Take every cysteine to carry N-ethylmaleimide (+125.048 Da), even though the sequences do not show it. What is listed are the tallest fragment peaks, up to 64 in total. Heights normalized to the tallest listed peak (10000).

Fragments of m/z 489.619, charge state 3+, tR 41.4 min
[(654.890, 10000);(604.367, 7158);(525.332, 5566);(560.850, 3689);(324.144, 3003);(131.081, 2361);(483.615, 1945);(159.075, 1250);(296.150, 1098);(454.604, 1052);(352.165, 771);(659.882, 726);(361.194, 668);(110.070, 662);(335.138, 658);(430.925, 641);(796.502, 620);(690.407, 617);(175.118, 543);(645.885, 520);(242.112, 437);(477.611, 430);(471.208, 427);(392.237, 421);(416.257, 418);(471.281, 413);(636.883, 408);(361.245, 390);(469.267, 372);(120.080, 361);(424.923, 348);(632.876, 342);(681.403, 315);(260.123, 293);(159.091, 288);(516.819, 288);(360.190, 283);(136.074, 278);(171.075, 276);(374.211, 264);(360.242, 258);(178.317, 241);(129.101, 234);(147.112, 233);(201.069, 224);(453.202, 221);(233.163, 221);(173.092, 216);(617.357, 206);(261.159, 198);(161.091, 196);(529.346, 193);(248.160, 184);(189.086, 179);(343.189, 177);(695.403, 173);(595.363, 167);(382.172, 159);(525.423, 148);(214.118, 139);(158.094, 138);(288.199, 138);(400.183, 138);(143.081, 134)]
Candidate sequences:
- SATSAPRPGILIQR, probability 99%
Monoisotopic mass: 1465.8365 Da; Matched intensity: 68%; Bonds covered: 9 of 13; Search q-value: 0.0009; Observed mass: 1465.835 Da
Peak assignments: a2+ (131.081), y1-NH3+ (158.094), b2+ (159.075), internal-TS-CO (161.091), internal-TS-H2O (171.075), internal-AT (173.092), y1+ (175.118), internal-TS (189.086), b3-H2O+ (242.112), b3+ (260.123), b5-H2O+ (400.183), y3+ (416.257), prec-H2O+++ (483.615), y9-NH3++ (516.819), y9++ (525.332), y4+ (529.346), y10++ (560.850), y11-H2O++ (595.363), y11++ (604.367), y12-H2O++ (645.885), y12++ (654.890), y13-H2O++ (681.403), y13++ (690.407), y7+ (796.502)

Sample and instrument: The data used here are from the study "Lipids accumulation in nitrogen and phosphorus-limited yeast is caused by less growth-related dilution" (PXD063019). The study covers Yarrowia lipolytica and Rhodotorula toruloides. Experimental condition: strain: IFO0880; material: cells; method: label-free data-dependent acquisition, Orbitrap Fusion Lumos. Protease for the digest: trypsin. Spectra were acquired by HCD fragmentation.